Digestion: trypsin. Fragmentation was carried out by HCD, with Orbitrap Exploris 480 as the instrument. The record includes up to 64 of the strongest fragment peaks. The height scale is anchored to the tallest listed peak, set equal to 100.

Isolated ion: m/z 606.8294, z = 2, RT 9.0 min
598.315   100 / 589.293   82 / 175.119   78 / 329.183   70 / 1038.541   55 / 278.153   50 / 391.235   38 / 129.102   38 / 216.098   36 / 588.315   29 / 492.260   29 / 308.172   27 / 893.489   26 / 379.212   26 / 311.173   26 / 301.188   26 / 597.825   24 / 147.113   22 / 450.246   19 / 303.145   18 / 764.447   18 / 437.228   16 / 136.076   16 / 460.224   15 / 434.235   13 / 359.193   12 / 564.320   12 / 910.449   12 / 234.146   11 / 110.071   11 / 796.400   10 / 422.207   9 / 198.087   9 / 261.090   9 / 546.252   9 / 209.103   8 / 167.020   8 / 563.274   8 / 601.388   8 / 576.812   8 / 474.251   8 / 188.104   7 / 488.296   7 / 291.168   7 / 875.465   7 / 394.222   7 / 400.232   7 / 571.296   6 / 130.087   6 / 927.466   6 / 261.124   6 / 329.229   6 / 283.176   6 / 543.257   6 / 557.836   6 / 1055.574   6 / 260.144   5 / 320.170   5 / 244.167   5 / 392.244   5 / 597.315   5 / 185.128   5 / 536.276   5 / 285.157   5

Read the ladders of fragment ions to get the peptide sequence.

The 2+ precursor ion, m/z 606.8294, has neutral mass 1211.644 Da.

y ladder (C-terminus first), start = water + proton (19.018):
y1 175.119: +156.101 = R
y? 488.296: +313.177 = residues left unassigned
y? 601.388: +113.092 = L/I
y? 764.447: +163.059 = Y
y? 893.489: +129.042 = E
End of the y ladder to MH+: 319.16 = a gap that may be R + Y (this step gives no order)

b ladder, read from the N-terminal end, beginning with a proton (1.007):
b2 320.170: +319.163 = a gap that may be R + Y (this step gives no order)
b? 796.400: +476.230 = residues left unassigned
b? 910.449: +114.049 = N
b? 1038.541: +128.092 = K
MH+ minus water minus the last b ion: 156.10 = R

Between the cleavages of b 796.400 and y 488.296, by the precursor mass: 71.04 = A

Reading, N- to C-terminus: [gap 319.163]EYLANKR (unresolved stretches are given as masses). Each L may be isoleucine.

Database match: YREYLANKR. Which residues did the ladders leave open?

319.163 = YR (calculated 319.164)
The whole peptide comes to 1211.641 Da, against 1211.644 measured.

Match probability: 0.99
Explained peaks:
  598.315 parent-NH3++
  175.119 y1
  1038.541 b8
  893.489 y7
  301.188 y5++
  597.825 parent-H2O++
  303.145 b2-NH3
  764.447 y6
  136.076 imm Y
  910.449 b7
  796.400 b6
  601.388 y5
  488.296 y4
  875.465 y7-H2O
  400.232 y3-NH3
  320.170 b2